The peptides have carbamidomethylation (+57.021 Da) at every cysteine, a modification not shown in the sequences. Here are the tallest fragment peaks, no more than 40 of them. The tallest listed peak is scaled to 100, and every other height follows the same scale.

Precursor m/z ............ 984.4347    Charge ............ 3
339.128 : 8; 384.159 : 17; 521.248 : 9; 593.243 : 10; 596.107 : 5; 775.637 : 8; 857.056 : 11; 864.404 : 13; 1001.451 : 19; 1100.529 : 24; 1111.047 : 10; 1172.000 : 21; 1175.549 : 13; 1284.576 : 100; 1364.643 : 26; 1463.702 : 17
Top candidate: DPGNPEAEEDDGYVVTYVHDEVTGESK
Confidence in the match: strong
Modified residues: none
Error: +6.6 ppm
Share of listed intensity explained: 72%
Bond coverage: 7 of 26
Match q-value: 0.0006
Neutral mass: 2950.282 Da
Interpreted peaks: 384.159 = b4 | 521.248 = y5 | 864.404 = y8 | 1001.451 = y9 | 1100.529 = y10 | 1284.576 = y23(2+) | 1364.643 = y12 | 1463.702 = y13

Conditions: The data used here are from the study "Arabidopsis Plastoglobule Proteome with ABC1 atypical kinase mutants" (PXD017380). Biological source: Arabidopsis thaliana. Sample details: strain: Col-0; time: 2.5 weeks growth; medium: soil, 16 hour photoperiod. Digestion enzyme: trypsin. These spectra were measured on Q Exactive.